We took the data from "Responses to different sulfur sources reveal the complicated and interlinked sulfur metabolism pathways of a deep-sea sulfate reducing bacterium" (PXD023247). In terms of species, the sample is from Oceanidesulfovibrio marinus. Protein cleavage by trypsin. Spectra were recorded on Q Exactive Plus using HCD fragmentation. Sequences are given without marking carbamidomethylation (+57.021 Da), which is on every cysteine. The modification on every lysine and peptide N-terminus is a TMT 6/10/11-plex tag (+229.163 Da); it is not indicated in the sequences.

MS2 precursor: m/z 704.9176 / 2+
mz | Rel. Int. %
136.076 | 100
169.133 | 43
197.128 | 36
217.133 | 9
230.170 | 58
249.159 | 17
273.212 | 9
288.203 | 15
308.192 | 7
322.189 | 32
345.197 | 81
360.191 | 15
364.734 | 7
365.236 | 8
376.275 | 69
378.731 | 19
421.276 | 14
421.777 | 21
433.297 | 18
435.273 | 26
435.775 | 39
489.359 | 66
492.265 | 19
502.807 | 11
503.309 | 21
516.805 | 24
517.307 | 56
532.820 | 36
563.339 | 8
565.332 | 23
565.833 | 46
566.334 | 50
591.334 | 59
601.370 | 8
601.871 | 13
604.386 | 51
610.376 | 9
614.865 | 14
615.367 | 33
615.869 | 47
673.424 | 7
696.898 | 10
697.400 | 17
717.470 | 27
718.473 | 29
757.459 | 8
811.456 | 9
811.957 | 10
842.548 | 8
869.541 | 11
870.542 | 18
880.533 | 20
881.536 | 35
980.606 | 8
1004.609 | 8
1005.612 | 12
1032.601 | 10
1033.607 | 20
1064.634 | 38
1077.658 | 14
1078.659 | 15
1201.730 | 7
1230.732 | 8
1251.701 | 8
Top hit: DPPFLSFK - 95%
Modifications: only the fixed ones
Mass error: +2.7 ppm
Backbone bonds with an ion: 3 of 7
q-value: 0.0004
Organism: Oceanidesulfovibrio marinus
Assigned peaks: 230.170 [whole tag], 345.197 [b1], 376.275 [y1], 532.820 [y7++], 610.376 [y3], 1064.634 [y7]
Likely also present: RQEILYPVYLDLK [z=3] - 489.359 [y2], 604.386 [y3], 717.470 [y4], 869.541 [b5], 880.533 [y5], 1032.601 [b6]